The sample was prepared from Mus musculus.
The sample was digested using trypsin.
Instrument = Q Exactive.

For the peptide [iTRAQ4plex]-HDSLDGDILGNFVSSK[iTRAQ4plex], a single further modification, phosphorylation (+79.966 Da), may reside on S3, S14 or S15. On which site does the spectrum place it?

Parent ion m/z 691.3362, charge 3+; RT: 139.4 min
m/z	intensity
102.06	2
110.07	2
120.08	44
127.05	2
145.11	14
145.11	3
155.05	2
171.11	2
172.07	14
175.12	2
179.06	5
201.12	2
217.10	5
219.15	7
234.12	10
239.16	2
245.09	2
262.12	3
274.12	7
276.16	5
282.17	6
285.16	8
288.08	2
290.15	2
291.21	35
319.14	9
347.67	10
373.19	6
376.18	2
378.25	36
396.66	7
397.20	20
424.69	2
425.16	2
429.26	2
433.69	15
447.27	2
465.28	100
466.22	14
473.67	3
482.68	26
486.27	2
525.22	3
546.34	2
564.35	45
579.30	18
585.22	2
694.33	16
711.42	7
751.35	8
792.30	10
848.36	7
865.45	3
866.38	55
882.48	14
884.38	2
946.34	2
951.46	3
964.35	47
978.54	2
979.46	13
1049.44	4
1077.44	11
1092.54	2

Evidence: y3+ at 465.28, y4+ at 564.35 and b7+ at 964.35. Fits S3. Does not fit S14. Putting the modification on S3 matches y3+ at 465.28, y4+ at 564.35 and b7+ at 964.35; putting it on S15 does not. The site is S3: [iTRAQ4plex]-HDS[Phospho]LDGDILGNFVSSK[iTRAQ4plex].

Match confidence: 0.99
Peaks accounted for: 110.07 is imm(H); 120.08 is imm(F); 145.11 is whole tag; 171.11 is int. LG; 172.07 is int. GN; 234.12 is int. NF-CO; 262.12 is int. NF; 282.17 is b1+; 285.16 is int. LGN; 288.08 is int. DGD; 290.15 is b4-H3PO4++; 291.21 is y1+; 319.14 is int. GNF; 347.67 is b5-H3PO4++; 376.18 is b6-H3PO4++; 378.25 is y2+; 396.66 is b5++; 397.20 is b2+; 425.16 is b6++; 433.69 is b7-H3PO4++; 447.27 is y3-H2O+; 465.28 is y3+; 466.22 is b3-H3PO4+; 473.67 is b7-H2O++; 482.68 is b7++; 546.34 is y4-H2O+; 564.35 is y4+; 579.30 is b4-H3PO4+; 694.33 is b5-H3PO4+; 711.42 is y5+; 751.35 is b6-H3PO4+; 792.30 is b5+; 865.45 is y7-NH3+; 866.38 is b7-H3PO4+; 882.48 is y7+; 946.34 is b7-H2O+; 964.35 is b7+; 978.54 is y8-NH3+; 979.46 is b8-H3PO4+; 1049.44 is a8+; 1077.44 is b8+; 1092.54 is b9-H3PO4+